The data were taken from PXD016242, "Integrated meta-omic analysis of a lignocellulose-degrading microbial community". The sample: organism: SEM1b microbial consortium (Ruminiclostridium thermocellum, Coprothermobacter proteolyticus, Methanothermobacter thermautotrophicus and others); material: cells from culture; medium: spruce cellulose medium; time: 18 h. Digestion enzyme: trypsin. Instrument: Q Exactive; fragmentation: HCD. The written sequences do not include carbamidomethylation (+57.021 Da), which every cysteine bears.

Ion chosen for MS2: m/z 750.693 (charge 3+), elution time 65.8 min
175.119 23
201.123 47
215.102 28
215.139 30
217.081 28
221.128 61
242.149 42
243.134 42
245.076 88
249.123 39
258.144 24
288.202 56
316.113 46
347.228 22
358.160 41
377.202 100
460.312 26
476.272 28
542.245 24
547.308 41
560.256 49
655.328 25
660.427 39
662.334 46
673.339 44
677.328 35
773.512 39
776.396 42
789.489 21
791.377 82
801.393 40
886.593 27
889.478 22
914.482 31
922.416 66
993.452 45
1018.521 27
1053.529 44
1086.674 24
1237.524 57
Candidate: TTDELLQIVDEAMEDAVTEK
Confidence in the match: confident, 99%
Runners-up: nothing close
Modifications: none
Monoisotopic mass: 2249.0621 Da
Share of listed intensity explained: 67%
Bond coverage: 12 of 19
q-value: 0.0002
Order not shown by the fragments: T1-L5, D10-E11, T18-K20
Interpreted peaks:
175.119 23 n/a
201.123 47 VT internal
215.102 28 VD internal
215.139 30 EL-28 internal
217.081 28 TD internal
221.128 61 n/a
242.149 42 LQ internal
243.134 42 EL internal
245.076 88 DE internal
249.123 39 n/a
258.144 24 y2-18
288.202 56 n/a
316.113 46 DEA internal
347.228 22 n/a
358.160 41 DEL internal
377.202 100 y3
460.312 26 n/a
476.272 28 y4
542.245 24 b5-18
547.308 41 y5
560.256 49 b5
655.328 25 b6-18
660.427 39 n/a
662.334 46 y6
673.339 44 b6
677.328 35 n/a
773.512 39 n/a
776.396 42 n/a
789.489 21 n/a
791.377 82 y7
801.393 40 b7
886.593 27 n/a
889.478 22 n/a
914.482 31 b8
922.416 66 y8
993.452 45 y9
1018.521 27 n/a
1053.529 44 n/a
1086.674 24 n/a
1237.524 57 y11